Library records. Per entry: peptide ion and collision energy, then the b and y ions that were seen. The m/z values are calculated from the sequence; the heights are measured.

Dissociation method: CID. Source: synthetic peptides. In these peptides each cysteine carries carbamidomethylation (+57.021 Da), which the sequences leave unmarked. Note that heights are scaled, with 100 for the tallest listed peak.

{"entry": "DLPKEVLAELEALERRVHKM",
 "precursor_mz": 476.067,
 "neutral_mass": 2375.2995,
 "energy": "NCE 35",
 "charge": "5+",
 "mz_array": [139.076, 150.058, 172.098, 208.110, 224.132, 229.118, 257.644, 276.166, 278.153, 292.158, 319.180, 326.171, 335.694, 341.692, 380.554, 413.745, 415.212, 423.568, 433.753, 454.266, 461.263, 478.266, 498.274, 514.281, 554.816, 569.649, 570.327, 583.309, 619.337, 621.683, 634.848, 641.688, 654.705, 682.377, 684.386, 691.390, 700.392, 711.398, 716.737, 754.431, 755.912, 775.919, 791.430, 795.461, 826.483, 847.972, 866.498, 897.506, 981.555, 995.541, 1068.609, 1237.667, 1308.705, 1421.789],
 "intensity_array": [1, 4, 1, 1, 1, 75, 1, 7, 10, 2, 2, 2, 2, 10, 5, 7, 7, 15, 30, 29, 35, 4, 38, 11, 5, 7, 4, 16, 2, 3, 3, 12, 1, 100, 12, 6, 1, 1, 3, 2, 2, 1, 1, 26, 1, 1, 4, 1, 1, 1, 1, 1, 1, 1],
 "annotation": ["y3+++", "y1", "y4+++", "y3++", "y5+++", "b2", "y4++", "y6+++", "y2", "b5++", "y7+++", "b3", "y5++", "b6++", "y9+++", "y6++", "y3", "y10+++", "b8++", "b4", "y11+++", "y7++", "b9++", "y4", "b10++", "b15+++", "y9++", "b5", "b11++", "b16+++", "y10++", "y16+++", "b17+++", "b6", "y17+++", "y11++", "b18+++", "b13++", "y18+++", "y19+++", "y12++", "b14++", "y13++", "b7", "y6", "y14++", "b8", "y15++", "b17++", "b9", "y8", "b11", "b12", "b13"]}

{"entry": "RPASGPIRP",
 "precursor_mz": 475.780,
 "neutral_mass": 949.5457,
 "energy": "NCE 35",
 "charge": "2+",
 "mz_array": [241.658, 254.161, 270.169, 272.172, 283.656, 325.198, 340.198, 385.256, 397.730, 412.230, 418.248, 469.252, 482.309, 539.330, 566.305, 679.389, 697.399, 794.452],
 "intensity_array": [1, 43, 1, 2, 1, 6, 3, 5, 16, 3, 5, 7, 1, 1, 9, 2, 100, 2],
 "annotation": ["y4++", "b2", "y5++", "y2", "b6++", "b3", "b7++", "y3", "y8++", "b4", "b8++", "b5", "y4", "y5", "b6", "b7", "y7", "y8"]}

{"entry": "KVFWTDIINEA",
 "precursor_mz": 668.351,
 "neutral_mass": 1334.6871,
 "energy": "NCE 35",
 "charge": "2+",
 "mz_array": [219.098, 228.171, 331.687, 333.140, 375.239, 389.200, 446.225, 502.284, 559.306, 559.309, 561.318, 623.827, 662.366, 674.336, 775.383, 777.393, 890.477, 961.463, 1003.561, 1108.531, 1117.604, 1207.599, 1246.647],
 "intensity_array": [2, 2, 1, 14, 5, 1, 16, 4, 16, 16, 20, 100, 7, 2, 10, 3, 23, 7, 44, 3, 21, 1, 1],
 "annotation": ["y2", "b2", "b5++", "y3", "b3", "b6++", "y4", "b8++", "b9++", "y5", "b4", "b10++", "b5", "y6", "y7", "b6", "b7", "y8", "b8", "y9", "b9", "y10", "b10"]}

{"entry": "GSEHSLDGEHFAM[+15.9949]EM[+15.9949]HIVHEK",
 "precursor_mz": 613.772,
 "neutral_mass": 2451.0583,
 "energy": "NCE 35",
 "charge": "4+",
 "mz_array": [206.085, 207.111, 209.127, 274.103, 276.155, 306.143, 313.187, 350.481, 363.656, 381.716, 392.167, 399.504, 411.162, 413.214, 419.530, 423.183, 455.234, 468.553, 472.195, 498.194, 512.283, 514.239, 515.209, 519.755, 525.218, 557.254, 564.221, 576.261, 593.273, 614.603, 625.367, 628.792, 634.271, 647.602, 652.298, 680.624, 681.308, 702.326, 707.788, 726.305, 726.311, 726.995, 762.426, 770.009, 770.855, 772.310, 783.327, 799.020, 835.377, 845.827, 909.461, 912.369, 970.899, 1038.504, 1049.428, 1088.962, 1154.510, 1198.026, 1256.576],
 "intensity_array": [1, 1, 1, 6, 4, 1, 2, 7, 1, 5, 1, 3, 8, 3, 3, 6, 21, 2, 1, 5, 21, 26, 5, 6, 21, 10, 11, 98, 100, 1, 12, 5, 5, 1, 9, 4, 20, 23, 5, 56, 56, 45, 4, 41, 18, 19, 6, 5, 3, 1, 1, 8, 2, 1, 1, 1, 1, 1, 1],
 "annotation": ["b4++", "y3++", "y5+++", "b3", "y2", "b6++", "y5++", "b10+++", "b7++", "y6++", "b8++", "b11+++", "b4", "y3", "y10+++", "b12+++", "y7++", "y11+++", "b13+++", "b5", "y4", "y12+++", "b14+++", "y8++", "b10++", "y13+++", "b15+++", "y14+++", "y9++", "y15+++", "y5", "y10++", "b12++", "b17+++", "y16+++", "b18+++", "y17+++", "y11++", "b13++", "b7", "b19+++", "y18+++", "y6", "y19+++", "y12++", "b14++", "b8", "y20+++", "y13++", "b15++", "y7", "b9", "b17++", "y8", "b10", "b19++", "y19++", "y20++", "y10"]}

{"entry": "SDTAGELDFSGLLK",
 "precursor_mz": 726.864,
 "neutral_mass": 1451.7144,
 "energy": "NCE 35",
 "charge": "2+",
 "mz_array": [203.066, 260.197, 304.114, 373.281, 375.151, 390.219, 430.302, 432.173, 511.282, 517.334, 561.215, 575.311, 625.835, 664.403, 674.299, 683.348, 779.430, 789.326, 892.514, 936.395, 1021.556, 1023.427, 1078.578, 1080.448, 1149.615, 1193.532, 1250.663, 1306.616, 1365.690],
 "intensity_array": [1, 21, 7, 6, 8, 1, 28, 8, 2, 31, 34, 5, 50, 35, 35, 3, 84, 18, 100, 18, 28, 20, 84, 7, 23, 39, 4, 35, 1],
 "annotation": ["b2", "y2", "b3", "y3", "b4", "y7++", "y4", "b5", "y9++", "y5", "b6", "y11++", "y12++", "y6", "b7", "y13++", "y7", "b8", "y8", "b9", "y9", "b10", "y10", "b11", "y11", "b12", "y12", "b13", "y13"]}

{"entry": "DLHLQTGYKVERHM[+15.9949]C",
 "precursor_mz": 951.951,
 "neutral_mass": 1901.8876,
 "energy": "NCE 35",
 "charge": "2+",
 "mz_array": [326.084, 366.177, 383.198, 463.143, 464.730, 479.261, 488.229, 528.777, 578.311, 598.271, 607.320, 619.244, 648.795, 708.367, 712.824, 720.883, 748.286, 765.389, 769.366, 789.413, 837.896, 847.355, 862.930, 894.438, 928.452],
 "intensity_array": [2, 23, 1, 7, 1, 14, 1, 1, 1, 1, 17, 17, 2, 11, 2, 2, 19, 7, 12, 22, 40, 17, 93, 100, 16],
 "annotation": ["y2", "b3", "b7++", "y3", "b8++", "b4", "y7++", "b9++", "b10++", "y9++", "b5", "y4", "y10++", "b6", "y11++", "b12++", "y5", "b7", "y12++", "b13++", "y13++", "y6", "b14++", "y14++", "b8"]}

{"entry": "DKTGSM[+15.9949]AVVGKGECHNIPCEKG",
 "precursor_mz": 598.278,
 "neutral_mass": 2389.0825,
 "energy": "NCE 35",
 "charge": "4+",
 "mz_array": [167.092, 173.092, 204.134, 244.129, 245.119, 247.107, 295.634, 318.637, 333.177, 345.177, 352.176, 354.155, 364.190, 372.164, 383.197, 402.198, 403.689, 409.197, 415.178, 426.212, 434.185, 453.223, 476.883, 477.727, 479.555, 481.734, 489.230, 493.208, 495.891, 525.241, 528.913, 545.782, 557.742, 561.936, 563.256, 574.292, 585.615, 590.260, 622.263, 633.301, 634.627, 636.266, 638.814, 650.774, 663.638, 682.645, 686.645, 703.344, 707.303, 714.822, 718.829, 729.659, 743.332, 759.026, 772.357, 787.359, 792.867, 806.371, 817.387, 842.401, 844.380, 877.919, 900.922, 905.440, 949.448, 951.437, 954.446, 962.461, 1023.464, 1029.464, 1090.556, 1114.477, 1138.035, 1147.578, 1158.032, 1276.620, 1300.541],
 "intensity_array": [1, 2, 4, 17, 4, 1, 2, 2, 3, 9, 2, 6, 1, 3, 2, 2, 6, 2, 1, 4, 4, 4, 5, 8, 2, 5, 7, 7, 13, 16, 24, 7, 73, 27, 100, 19, 31, 78, 3, 7, 7, 7, 21, 12, 10, 53, 8, 26, 20, 11, 11, 26, 55, 6, 2, 12, 87, 14, 19, 18, 7, 8, 14, 7, 1, 6, 3, 3, 15, 1, 1, 1, 1, 1, 1, 1, 1],
 "annotation": ["y3++", "b3++", "y2", "b2", "b5++", "y4++", "y5++", "b6++", "y3", "b3", "y6++", "b7++", "b11+++", "y9+++", "b12+++", "b4", "b8++", "y7++", "y10+++", "b13+++", "y11+++", "b9++", "y12+++", "y8++", "b14+++", "b10++", "b5", "y4", "y13+++", "b15+++", "y14+++", "b11++", "y9++", "y15+++", "b16+++", "b12++", "y16+++", "y5", "y10++", "b18+++", "y17+++", "b6", "b13++", "y11++", "y18+++", "y19+++", "b19+++", "y6", "b7", "y12++", "b14++", "b20+++", "y13++", "y21+++", "b21+++", "b15++", "y14++", "b8", "y7", "y15++", "b16++", "y16++", "b17++", "b9", "b18++", "y17++", "y8", "b10", "y19++", "b19++", "b11", "y9", "y21++", "b12", "b21++", "b13", "y11"]}

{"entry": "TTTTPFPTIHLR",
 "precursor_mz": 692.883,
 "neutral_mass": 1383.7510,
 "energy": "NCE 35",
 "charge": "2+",
 "mz_array": [203.103, 288.203, 304.150, 405.198, 425.262, 442.261, 490.787, 502.251, 538.346, 541.311, 549.285, 591.835, 605.827, 639.394, 642.359, 649.319, 736.446, 746.372, 847.420, 883.515, 960.504, 980.568, 1081.615, 1097.563, 1182.663, 1210.647, 1283.711],
 "intensity_array": [1, 2, 1, 3, 8, 2, 24, 1, 4, 16, 1, 14, 1, 3, 3, 3, 33, 1, 7, 6, 1, 100, 6, 2, 5, 3, 1],
 "annotation": ["b2", "y2", "b3", "b4", "y3", "y7++", "y8++", "b5", "y4", "y9++", "b10++", "y10++", "b11++", "y5", "y11++", "b6", "y6", "b7", "b8", "y7", "b9", "y8", "y9", "b10", "y10", "b11", "y11"]}

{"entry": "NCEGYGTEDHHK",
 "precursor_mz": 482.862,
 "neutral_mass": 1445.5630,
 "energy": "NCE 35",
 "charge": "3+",
 "mz_array": [147.113, 275.081, 284.172, 333.154, 383.678, 404.123, 412.188, 421.231, 522.231, 536.258, 582.207, 586.752, 650.736, 665.300, 666.767, 766.348, 782.277, 823.369, 986.433, 1026.347, 1043.454, 1172.497],
 "intensity_array": [3, 52, 3, 23, 1, 17, 12, 6, 67, 11, 10, 100, 16, 10, 44, 1, 7, 1, 2, 3, 1, 1],
 "annotation": ["y1", "b2", "y2", "y5++", "y6++", "b3", "y7++", "y3", "y9++", "y4", "b10++", "y10++", "b11++", "y5", "y11++", "y6", "b7", "y7", "y8", "b9", "y9", "y10"]}

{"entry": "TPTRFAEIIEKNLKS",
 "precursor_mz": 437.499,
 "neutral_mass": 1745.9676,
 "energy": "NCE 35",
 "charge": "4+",
 "mz_array": [174.118, 197.127, 199.108, 228.632, 231.140, 234.145, 240.141, 277.836, 295.187, 300.155, 302.166, 337.685, 347.229, 358.545, 359.708, 382.224, 402.206, 416.250, 431.247, 456.257, 458.748, 461.272, 467.589, 472.792, 483.280, 505.284, 515.290, 516.963, 537.314, 549.314, 572.832, 579.811, 589.367, 603.325, 643.859, 646.366, 674.362, 700.880, 718.409, 724.417, 757.422, 803.405, 823.467, 831.493, 916.489, 944.578, 1029.573, 1073.620, 1158.615],
 "intensity_array": [1, 1, 9, 2, 2, 2, 2, 1, 4, 1, 3, 7, 2, 1, 5, 12, 11, 18, 2, 1, 10, 7, 2, 10, 4, 3, 37, 100, 11, 4, 3, 2, 3, 4, 1, 7, 2, 3, 7, 1, 5, 4, 1, 2, 3, 1, 1, 1, 1],
 "annotation": ["y3++", "y5+++", "b2", "b4++", "y4++", "y2", "y6+++", "y7+++", "y5++", "b3", "b5++", "b6++", "y3", "y9+++", "y6++", "y10+++", "b7++", "y7++", "y11+++", "b4", "b8++", "y4", "b12+++", "y8++", "y12+++", "b13+++", "b9++", "y13+++", "y9++", "y14+++", "y10++", "b10++", "y5", "b5", "b11++", "y11++", "b6", "b12++", "y6", "y12++", "b13++", "b7", "y14++", "y7", "b8", "y8", "b9", "y9", "b10"]}

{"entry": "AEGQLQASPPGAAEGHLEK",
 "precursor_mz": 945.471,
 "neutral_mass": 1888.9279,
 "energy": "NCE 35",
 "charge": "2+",
 "mz_array": [276.155, 386.167, 389.239, 456.233, 499.251, 526.298, 553.285, 583.320, 627.310, 632.320, 696.349, 698.347, 712.362, 751.355, 752.891, 783.400, 785.379, 807.897, 816.921, 845.431, 854.437, 872.418, 882.432, 909.953, 911.458, 979.484, 1008.511, 1036.506, 1105.564, 1107.543, 1178.580, 1192.596, 1263.633, 1307.623, 1364.644, 1391.691, 1501.703, 1504.775, 1614.787, 1743.830],
 "intensity_array": [1, 1, 1, 1, 3, 2, 1, 5, 4, 1, 2, 5, 3, 2, 2, 5, 15, 2, 1, 12, 2, 5, 2, 1, 5, 1, 8, 1, 100, 4, 1, 32, 21, 2, 1, 7, 2, 3, 2, 1],
 "annotation": ["y2", "b4", "y3", "y9++", "b5", "y4", "y11++", "y5", "b6", "y13++", "y14++", "b7", "y6", "b16++", "y15++", "y7", "b8", "b17++", "y16++", "y17++", "y8", "b18++", "b9", "y18++", "y9", "b10", "y10", "b11", "y11", "b12", "b13", "y12", "y13", "b14", "b15", "y14", "b16", "y15", "b17", "b18"]}